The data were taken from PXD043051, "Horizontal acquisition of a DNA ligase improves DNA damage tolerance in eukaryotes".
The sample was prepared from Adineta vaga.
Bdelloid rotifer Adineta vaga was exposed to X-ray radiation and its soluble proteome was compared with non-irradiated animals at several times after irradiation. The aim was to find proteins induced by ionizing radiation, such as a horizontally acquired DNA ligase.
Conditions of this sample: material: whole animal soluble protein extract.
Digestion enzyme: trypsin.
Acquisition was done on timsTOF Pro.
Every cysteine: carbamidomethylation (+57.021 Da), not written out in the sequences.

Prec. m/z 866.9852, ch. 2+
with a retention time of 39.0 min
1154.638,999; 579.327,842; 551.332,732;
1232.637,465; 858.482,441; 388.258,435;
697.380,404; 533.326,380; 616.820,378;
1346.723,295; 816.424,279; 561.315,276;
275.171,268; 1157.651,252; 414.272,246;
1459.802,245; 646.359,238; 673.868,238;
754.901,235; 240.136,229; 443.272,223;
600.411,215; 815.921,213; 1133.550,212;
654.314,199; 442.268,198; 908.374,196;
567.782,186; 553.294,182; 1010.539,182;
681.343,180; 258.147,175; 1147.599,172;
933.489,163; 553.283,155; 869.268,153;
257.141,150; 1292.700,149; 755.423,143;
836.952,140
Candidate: LINTHPEQAEVIIQK
Confidence: high
Other possibilities: none in contention
Molecular formula: C77H129N21O24 | Precursor error: +2.3 ppm | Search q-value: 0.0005 | Precursor neutral mass: 1731.956 Da
Marked peaks:
1154.638,999 <y10>; 579.327,842 <b5>; 551.332,732 <a5>;
1232.637,465 <b11>; 858.482,441 <p-NH3++>; 388.258,435 <y3>;
697.380,404 <unassigned>; 533.326,380 <unassigned>; 616.820,378 <b11++>;
1346.723,295 <unassigned>; 816.424,279 <unassigned>; 561.315,276 <b5-H2O>;
275.171,268 <y2>; 1157.651,252 <unassigned>; 414.272,246 <a4>;
1459.802,245 <unassigned>; 646.359,238 <y11++>; 673.868,238 <unassigned>;
754.901,235 <unassigned>; 240.136,229 <unassigned>; 443.272,223 <unassigned>;
600.411,215 <y5>; 815.921,213 <unassigned>; 1133.550,212 <b10>;
654.314,199 <internal PEQAEV>; 442.268,198 <b4>; 908.374,196 <unassigned>;
567.782,186 <unassigned>; 553.294,182 <unassigned>; 1010.539,182 <unassigned>;
681.343,180 <unassigned>; 258.147,175 <y2-NH3>; 1147.599,172 <unassigned>;
933.489,163 <b8>; 553.283,155 <unassigned>; 869.268,153 <unassigned>;
257.141,150 <unassigned>; 1292.700,149 <unassigned>; 755.423,143 <unassigned>;
836.952,140 <unassigned>